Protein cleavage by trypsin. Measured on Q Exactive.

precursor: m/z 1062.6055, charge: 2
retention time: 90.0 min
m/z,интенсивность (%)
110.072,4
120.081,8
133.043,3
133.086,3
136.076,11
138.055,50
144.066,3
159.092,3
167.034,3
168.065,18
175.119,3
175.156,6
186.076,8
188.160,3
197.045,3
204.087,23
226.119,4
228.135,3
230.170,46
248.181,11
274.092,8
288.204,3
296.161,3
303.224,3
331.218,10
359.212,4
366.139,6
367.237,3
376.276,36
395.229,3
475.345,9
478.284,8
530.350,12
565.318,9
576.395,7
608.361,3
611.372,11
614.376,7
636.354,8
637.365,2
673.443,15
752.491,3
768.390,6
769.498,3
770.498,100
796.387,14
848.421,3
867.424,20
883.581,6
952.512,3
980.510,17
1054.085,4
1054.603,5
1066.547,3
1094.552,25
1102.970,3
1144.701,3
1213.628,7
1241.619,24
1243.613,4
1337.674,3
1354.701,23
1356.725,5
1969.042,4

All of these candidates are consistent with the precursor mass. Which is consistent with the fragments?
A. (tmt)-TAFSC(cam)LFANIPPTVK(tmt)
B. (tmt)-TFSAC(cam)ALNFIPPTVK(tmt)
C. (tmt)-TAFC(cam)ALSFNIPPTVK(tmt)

It's B: (tmt)-TFSAC(cam)ALNFIPPTVK(tmt). The b and y ions that match come to 12 for A, 17 for B and 11 for C.

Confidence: 0.99
Ions assigned: 120.08: imm(F) | 133.04: imm(C(cam)) | 228.14: int LN | 230.17: cleaved tag | 296.16: int PPT | 303.22: a1 | 331.22: b1 | 376.28: y1 | 395.23: int PPTV | 475.35: y2 | 478.28: b2 | 565.32: b3 | 576.40: y3 | 608.36: a4 | 636.35: b4 | 673.44: y4 | 752.49: y5-H2O | 768.39: a5 | 770.50: y5 | 796.39: b5 | 867.42: b6 | 883.58: y6 | 952.51: a7 | 980.51: b7 | 1054.09: precursor-NH3++ | 1094.55: b8 | 1144.70: y8 | 1213.63: a9 | 1241.62: b9 | 1337.67: b10-NH3 | 1354.70: b10